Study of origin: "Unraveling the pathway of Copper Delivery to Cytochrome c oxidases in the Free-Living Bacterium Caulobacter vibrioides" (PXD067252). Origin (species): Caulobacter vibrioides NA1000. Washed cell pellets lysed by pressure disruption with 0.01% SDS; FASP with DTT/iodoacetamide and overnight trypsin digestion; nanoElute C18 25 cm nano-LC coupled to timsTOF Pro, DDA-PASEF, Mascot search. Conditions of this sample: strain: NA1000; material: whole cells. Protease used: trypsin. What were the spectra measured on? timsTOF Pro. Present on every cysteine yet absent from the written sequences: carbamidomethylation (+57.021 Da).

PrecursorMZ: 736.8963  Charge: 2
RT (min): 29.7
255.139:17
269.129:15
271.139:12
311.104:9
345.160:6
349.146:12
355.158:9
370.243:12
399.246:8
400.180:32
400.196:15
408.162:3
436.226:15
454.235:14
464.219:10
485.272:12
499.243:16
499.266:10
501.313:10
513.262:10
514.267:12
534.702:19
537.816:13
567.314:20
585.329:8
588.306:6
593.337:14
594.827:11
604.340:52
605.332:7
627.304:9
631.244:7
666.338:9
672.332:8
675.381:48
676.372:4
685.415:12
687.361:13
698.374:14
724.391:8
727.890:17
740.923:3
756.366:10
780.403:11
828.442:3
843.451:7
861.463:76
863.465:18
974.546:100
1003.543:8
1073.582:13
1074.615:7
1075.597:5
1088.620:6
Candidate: VN(deam)GQVIWASDVKR
Posterior probability: 55%
Close rivals: VNGQ(deam)VIWASDVKR - 45%
Positional isomers that this scan does not fully resolve.
Protein: Parvulin-like PPIase (CCNA_03163, A0A0H3CAX1) | Taxon: Caulobacter vibrioides | Precursor neutral mass: 1471.778 Da
Assignments (top candidate): y5 (604.340) | y6 +A (675.381) | y7 +W (861.463) | y8 +I (974.546) | y12^2+ (687.361) | b4 (400.180) | b5 +V (499.243) | y7-H2O (843.451) | b7-H2O (780.403) | parent-H2O^2+ (727.890)